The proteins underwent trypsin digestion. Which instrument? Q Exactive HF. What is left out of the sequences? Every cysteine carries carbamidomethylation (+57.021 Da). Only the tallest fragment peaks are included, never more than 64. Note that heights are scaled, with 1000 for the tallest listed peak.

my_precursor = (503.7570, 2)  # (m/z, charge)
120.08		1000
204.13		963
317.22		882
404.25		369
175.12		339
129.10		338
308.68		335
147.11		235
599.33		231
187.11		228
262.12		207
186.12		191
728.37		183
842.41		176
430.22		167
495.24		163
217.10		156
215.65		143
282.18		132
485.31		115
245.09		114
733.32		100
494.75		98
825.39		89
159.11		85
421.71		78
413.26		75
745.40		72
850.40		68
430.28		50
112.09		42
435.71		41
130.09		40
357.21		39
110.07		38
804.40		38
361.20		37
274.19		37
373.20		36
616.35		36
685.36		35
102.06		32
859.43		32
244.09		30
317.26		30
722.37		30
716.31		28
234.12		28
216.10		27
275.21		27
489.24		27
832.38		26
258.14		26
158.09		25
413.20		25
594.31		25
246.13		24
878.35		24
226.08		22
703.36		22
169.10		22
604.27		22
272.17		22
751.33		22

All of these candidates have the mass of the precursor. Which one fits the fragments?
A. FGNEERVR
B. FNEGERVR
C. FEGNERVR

The answer is B. Count the b and y ions that match: 7 for A, 12 for B and 7 for C.

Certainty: 0.99
Matched peaks:
y1+	175.12
y2+	274.19
y3+	430.28
y5+	616.35
y5++	308.68
y6+	745.40
y6++	373.20
y7+	859.43
y7++	430.22
b2+	262.12
b6+	733.32
b7+	832.38
y1-NH3+	158.09
y3-NH3+	413.26
y5-NH3+	599.33
y6-NH3+	728.37
y7-NH3+	842.41
y7-NH3++	421.71
b2-NH3+	245.09
b6-NH3+	716.31
a2+	234.12
a7+	804.40
precursor-H2O++	494.75
precursor-NH3++	495.24
NE-CO internal	216.10
NE-H2O internal	226.08
NE internal	244.09
E immonium	102.06
R-NH3 immonium	112.09
F immonium	120.08